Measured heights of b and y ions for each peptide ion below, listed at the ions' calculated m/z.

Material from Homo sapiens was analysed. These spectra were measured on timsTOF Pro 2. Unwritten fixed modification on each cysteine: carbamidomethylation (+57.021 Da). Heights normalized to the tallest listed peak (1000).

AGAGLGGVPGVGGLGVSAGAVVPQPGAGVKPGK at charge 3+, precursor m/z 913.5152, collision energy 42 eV
> 204.134 / 208 "y_2"
> 257.124 / 365 "b_4"
> 370.208 / 391 "b_5"
> 405.745 / 443 "y_9++"
> 427.230 / 214 "b_6"
> 429.282 / 276 "y_4"
> 484.251 / 406 "b_7"
> 518.301 / 354 "y_11++"
> 528.350 / 109 "y_5"
> 567.835 / 156 "y_12++"
> 583.320 / 625 "b_8"
> 585.372 / 318 "y_6"
> 617.369 / 286 "y_13++"
> 680.373 / 167 "b_9"
> 681.399 / 182 "y_15++"
> 713.430 / 297 "y_8"
> 737.394 / 120 "b_10"
> 810.483 / 479 "y_9"
> 836.462 / 333 "b_11"
> 838.478 / 359 "y_19++"
> 893.484 / 52 "b_12"
> 950.505 / 490 "b_13"
> 952.042 / 208 "y_22++"
> 1001.576 / 57 "y_23++"
> 1030.087 / 323 "y_24++"
> 1035.595 / 672 "y_11"
> 1078.613 / 1000 "y_25++"
> 1120.611 / 78 "b_15"
> 1128.147 / 198 "y_26++"
> 1134.663 / 266 "y_12"
> 1156.658 / 115 "y_27++"
> 1185.169 / 271 "y_28++"
> 1219.679 / 370 "b_16"
> 1233.731 / 245 "y_13"
> 1305.740 / 52 "y_31++"
> 1361.790 / 52 "y_15"
> 1434.770 / 109 "b_19"
> 1505.807 / 177 "b_20"

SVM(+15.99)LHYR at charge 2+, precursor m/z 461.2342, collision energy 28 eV
> 334.143 / 506 "b_3"
> 338.182 / 532 "y_2"
> 475.241 / 1000 "y_3"
> 584.286 / 442 "b_5"
> 588.325 / 753 "y_4"
> 735.361 / 792 "y_5"
> 834.429 / 455 "y_6"

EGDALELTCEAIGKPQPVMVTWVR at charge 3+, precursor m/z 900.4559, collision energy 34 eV
> 302.098 / 634 "b_3"
> 486.219 / 555 "b_5"
> 494.276 / 664 "y_8++"
> 558.305 / 703 "y_9++"
> 606.832 / 852 "y_10++"
> 615.262 / 594 "b_6"
> 670.879 / 525 "y_11++"
> 699.390 / 495 "y_12++"
> 728.346 / 1000 "b_7"
> 791.423 / 277 "y_6"
> 829.394 / 505 "b_8"
> 856.912 / 535 "b_16++"
> 935.987 / 594 "y_16++"
> 986.511 / 218 "y_17++"
> 987.544 / 228 "y_8"
> 989.424 / 208 "b_9"
> 1043.053 / 990 "y_18++"
> 1070.027 / 644 "b_20++"
> 1107.574 / 426 "y_19++"
> 1189.504 / 99 "b_11"
> 1302.588 / 644 "b_12"

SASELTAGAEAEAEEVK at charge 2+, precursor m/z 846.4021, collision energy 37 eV
> 375.151 / 411 "b_4"
> 375.224 / 468 "y_3"
> 488.235 / 557 "b_5"
> 504.266 / 342 "y_4"
> 575.304 / 234 "y_5"
> 589.283 / 532 "b_6"
> 660.320 / 684 "b_7"
> 704.346 / 316 "y_6"
> 717.341 / 361 "b_8"
> 775.383 / 354 "y_7"
> 788.378 / 209 "b_9"
> 904.426 / 443 "y_8"
> 917.421 / 329 "b_10"
> 975.463 / 297 "y_9"
> 1032.484 / 1000 "y_10"
> 1103.521 / 538 "y_11"
> 1117.501 / 266 "b_12"
> 1188.538 / 70 "b_13"
> 1204.569 / 456 "y_12"
> 1317.653 / 525 "y_13"
> 1446.623 / 70 "b_15"

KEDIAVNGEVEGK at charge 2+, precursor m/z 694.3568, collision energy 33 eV
> 258.145 / 430 "b_2"
> 333.177 / 78 "y_3"
> 373.172 / 1000 "b_3"
> 432.245 / 469 "y_4"
> 486.256 / 352 "b_4"
> 557.293 / 258 "b_5"
> 561.288 / 414 "y_5"
> 618.309 / 461 "y_6"
> 656.361 / 445 "b_6"
> 732.352 / 555 "y_7"
> 827.426 / 94 "b_8"
> 831.421 / 422 "y_8"
> 902.458 / 242 "y_9"
> 956.468 / 570 "b_9"
> 1015.542 / 484 "y_10"
> 1055.537 / 367 "b_10"
> 1130.569 / 250 "y_11"
> 1184.579 / 320 "b_11"
> 1259.611 / 250 "y_12"

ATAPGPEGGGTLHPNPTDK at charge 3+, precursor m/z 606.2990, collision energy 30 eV
> 341.182 / 241 "b_4"
> 404.701 / 357 "y_7++"
> 460.240 / 374 "y_4"
> 461.243 / 199 "y_8++"
> 597.299 / 212 "y_12++"
> 661.820 / 95 "y_13++"
> 671.336 / 307 "y_6"
> 710.347 / 531 "y_14++"
> 738.342 / 100 "b_9"
> 738.857 / 382 "y_15++"
> 787.384 / 1000 "y_16++"
> 795.363 / 154 "b_10"
> 808.395 / 237 "y_7"
> 822.902 / 208 "y_17++"
> 873.426 / 112 "y_18++"
> 921.479 / 91 "y_8"
> 1009.495 / 170 "b_12"
> 1193.591 / 315 "y_12"
> 1322.634 / 291 "y_13"
> 1476.708 / 42 "y_15"

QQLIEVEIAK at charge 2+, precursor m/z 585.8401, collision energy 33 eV
> 218.150 / 211 "y_2"
> 257.124 / 236 "b_2"
> 331.234 / 214 "y_3"
> 370.208 / 193 "b_3"
> 460.277 / 207 "y_4"
> 559.345 / 432 "y_5"
> 688.388 / 1000 "y_6"
> 711.404 / 186 "b_6"
> 801.472 / 718 "y_7"
> 840.446 / 143 "b_7"
> 914.556 / 975 "y_8"
> 953.530 / 229 "b_8"
> 1042.614 / 79 "y_9"

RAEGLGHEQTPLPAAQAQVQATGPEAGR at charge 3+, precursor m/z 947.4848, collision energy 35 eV
> 232.140 / 596 "y_2"
> 357.188 / 404 "b_3"
> 645.333 / 323 "b_12++"
> 687.342 / 556 "y_7"
> 721.374 / 727 "b_7"
> 758.379 / 232 "y_8"
> 764.897 / 697 "b_15++"
> 776.397 / 374 "y_16++"
> 828.926 / 424 "b_16++"
> 850.417 / 303 "b_8"
> 864.445 / 717 "b_17++"
> 886.438 / 414 "y_9"
> 928.474 / 748 "b_18++"
> 978.008 / 758 "b_19++"
> 978.475 / 232 "b_9"
> 985.506 / 434 "y_10"
> 1042.038 / 788 "b_20++"
> 1113.565 / 212 "y_11"
> 1128.080 / 687 "b_22++"
> 1129.070 / 1000 "y_22++"

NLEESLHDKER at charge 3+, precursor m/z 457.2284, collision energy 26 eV
> 342.675 / 404 "y_5++"
> 357.177 / 331 "b_3"
> 399.217 / 384 "y_6++"
> 432.257 / 351 "y_3"
> 442.733 / 470 "y_7++"
> 507.254 / 795 "y_8++"
> 547.283 / 397 "y_4"
> 571.775 / 1000 "y_9++"
> 573.251 / 271 "b_5"
> 628.318 / 563 "y_10++"
> 684.342 / 755 "y_5"
> 797.426 / 278 "y_6"
> 884.458 / 225 "y_7"

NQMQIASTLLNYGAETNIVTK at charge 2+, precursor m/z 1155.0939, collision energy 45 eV
> 574.356 / 705 "y_5"
> 615.292 / 654 "b_5"
> 675.404 / 564 "y_6"
> 686.329 / 705 "b_6"
> 773.361 / 526 "b_7"
> 804.446 / 1000 "y_7"
> 874.409 / 461 "b_8"
> 875.483 / 718 "y_8"
> 932.505 / 782 "y_9"
> 987.493 / 667 "b_9"
> 1095.568 / 615 "y_10"
> 1100.577 / 154 "b_10"
> 1209.611 / 423 "y_11"
> 1322.695 / 487 "y_12"
> 1435.779 / 539 "y_13"
> 1694.896 / 744 "y_16"